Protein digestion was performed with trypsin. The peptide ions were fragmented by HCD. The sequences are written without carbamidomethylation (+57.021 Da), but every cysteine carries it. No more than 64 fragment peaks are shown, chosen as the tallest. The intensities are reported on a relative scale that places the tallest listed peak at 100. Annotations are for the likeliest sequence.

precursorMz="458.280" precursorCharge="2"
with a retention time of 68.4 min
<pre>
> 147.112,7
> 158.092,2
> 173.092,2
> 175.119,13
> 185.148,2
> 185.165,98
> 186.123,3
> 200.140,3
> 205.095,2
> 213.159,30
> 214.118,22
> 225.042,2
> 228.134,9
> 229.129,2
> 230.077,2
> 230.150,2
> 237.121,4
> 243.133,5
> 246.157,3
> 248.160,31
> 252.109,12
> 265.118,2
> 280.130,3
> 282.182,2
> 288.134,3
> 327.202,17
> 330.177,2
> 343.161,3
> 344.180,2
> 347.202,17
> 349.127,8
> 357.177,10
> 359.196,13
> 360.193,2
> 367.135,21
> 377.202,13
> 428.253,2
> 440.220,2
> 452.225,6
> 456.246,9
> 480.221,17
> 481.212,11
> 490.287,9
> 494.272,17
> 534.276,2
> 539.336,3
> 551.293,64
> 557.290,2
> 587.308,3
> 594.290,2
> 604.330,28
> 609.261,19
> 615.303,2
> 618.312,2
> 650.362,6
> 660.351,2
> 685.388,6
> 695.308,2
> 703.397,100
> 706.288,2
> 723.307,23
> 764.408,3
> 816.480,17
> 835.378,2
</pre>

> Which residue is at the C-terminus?
K (lysine).

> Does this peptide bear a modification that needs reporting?
No, nothing to report.

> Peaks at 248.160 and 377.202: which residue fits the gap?
The step is 129.042; glutamate (E) has residue mass 129.043 and matches it.

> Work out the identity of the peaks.
147.11 = y_1 +K, 248.16 = y_2 +T, 377.20 = y_3 +E, 490.29 = y_4 +L, 604.33 = y_5 +N, 703.40 = y_6 +V, 816.48 = y_7 +I, 213.16 = b_2 +VI, 230.15 = y_2-H2O, 359.20 = y_3-H2O, 587.31 = y_5-NH3, 685.39 = y_6-H2O, 185.17 = a_2, 186.12 = internal VN-CO, 200.14 = internal NL-CO, 214.12 = internal VN, 228.13 = internal NL, 243.13 = internal LE, 327.20 = internal IVN, 344.18 = internal LET, 357.18 = internal NLE, 456.25 = internal VNLE

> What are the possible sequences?
- VIVNLETK - near certain, 99%
Probable co-eluting peptide: HNDLENVGFTAR/3 at m/z 458.22, with 175.12 = y_1, 246.16 = y_2, 252.11 = b_2, 347.20 = y_3, 367.14 = b_3, 480.22 = b_4, 494.27 = y_4, 551.29 = y_5, 609.26 = b_5, 650.36 = y_6, 723.31 = b_6, 764.41 = y_7